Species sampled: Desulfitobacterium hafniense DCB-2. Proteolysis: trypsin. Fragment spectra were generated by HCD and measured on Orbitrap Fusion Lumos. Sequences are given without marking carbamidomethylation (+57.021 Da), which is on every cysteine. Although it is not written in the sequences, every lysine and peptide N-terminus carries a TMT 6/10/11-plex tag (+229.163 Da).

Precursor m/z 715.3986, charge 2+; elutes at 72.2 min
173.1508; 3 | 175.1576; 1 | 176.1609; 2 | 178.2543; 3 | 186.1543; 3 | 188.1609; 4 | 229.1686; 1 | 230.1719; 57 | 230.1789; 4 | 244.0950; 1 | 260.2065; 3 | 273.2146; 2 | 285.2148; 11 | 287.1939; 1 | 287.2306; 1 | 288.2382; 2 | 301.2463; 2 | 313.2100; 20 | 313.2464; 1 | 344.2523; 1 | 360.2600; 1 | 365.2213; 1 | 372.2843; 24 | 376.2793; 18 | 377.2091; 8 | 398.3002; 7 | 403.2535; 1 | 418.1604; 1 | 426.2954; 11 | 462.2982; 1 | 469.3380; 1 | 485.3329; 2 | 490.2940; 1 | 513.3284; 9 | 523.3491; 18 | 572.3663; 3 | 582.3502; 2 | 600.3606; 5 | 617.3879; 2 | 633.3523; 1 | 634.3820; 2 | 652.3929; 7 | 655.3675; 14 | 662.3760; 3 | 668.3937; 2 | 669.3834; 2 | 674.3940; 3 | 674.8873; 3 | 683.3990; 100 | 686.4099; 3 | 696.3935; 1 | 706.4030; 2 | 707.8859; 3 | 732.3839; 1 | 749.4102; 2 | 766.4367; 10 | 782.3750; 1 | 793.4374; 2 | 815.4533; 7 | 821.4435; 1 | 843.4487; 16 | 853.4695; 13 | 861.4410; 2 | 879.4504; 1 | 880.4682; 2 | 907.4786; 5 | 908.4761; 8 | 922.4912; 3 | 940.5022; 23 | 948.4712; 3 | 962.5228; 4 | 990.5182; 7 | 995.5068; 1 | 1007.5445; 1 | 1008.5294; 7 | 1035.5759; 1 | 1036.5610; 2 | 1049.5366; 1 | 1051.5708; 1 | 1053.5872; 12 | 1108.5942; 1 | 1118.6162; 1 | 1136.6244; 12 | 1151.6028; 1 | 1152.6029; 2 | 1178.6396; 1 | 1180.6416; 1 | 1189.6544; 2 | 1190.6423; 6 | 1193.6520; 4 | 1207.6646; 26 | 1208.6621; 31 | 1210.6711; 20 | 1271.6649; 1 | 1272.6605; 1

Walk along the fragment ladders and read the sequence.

A precursor at m/z 715.3986 with charge 2+ means a neutral mass of 1428.783 Da.

y series (read from the C-terminus; start 19.018, water plus a proton):
y1 376.2793: +357.2615 = K(+229.16)
y2 523.3491: +147.0698 = F
y3 652.3929: +129.0438 = E
y4 766.4367: +114.0438 = N
y5 853.4695: +87.0328 = S
y6 940.5022: +87.0327 = S
y7 1053.5872: +113.0850 = L/I
From the last y ion up to MH+: 376.20 = M(+15.99) with the terminal +229.16

Reading the b ions from the N-terminus, with a proton (1.007) as the start:
b1 377.2091: +376.2018 = M(+15.99) with the terminal +229.16
b2 490.2940: +113.0849 = L/I

Sequence matched: M[Oxidation]ISSNEFK (theoretical mass 1428.769 Da). The steps do not tell L from I, so the letters chosen there are not shown by the ladders.

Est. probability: 0.99
Peak labels:
y(1) +K	376.2793
y(2) +F	523.3491
y(3) +E	652.3929
y(4) +N	766.4367
y(5) +S	853.4695
y(6) +S	940.5022
y(7) +I	1053.5872
b(1) +M[Oxidation]	377.2091
b(2) +I	490.2940
y(3)-H2O	634.3820
y(4)-NH3	749.4102
y(6)-H2O	922.4912
y(7)-H2O	1035.5759
y(7)-NH3	1036.5610
b(2)-CH4SO	426.2954
b(3)-CH4SO	513.3284
b(4)-CH4SO	600.3606
b(6)-CH4SO	843.4487
b(7)-CH4SO	990.5182
a(2)	462.2982
parent-CH4SO 2+	683.3990
whole tag	230.1719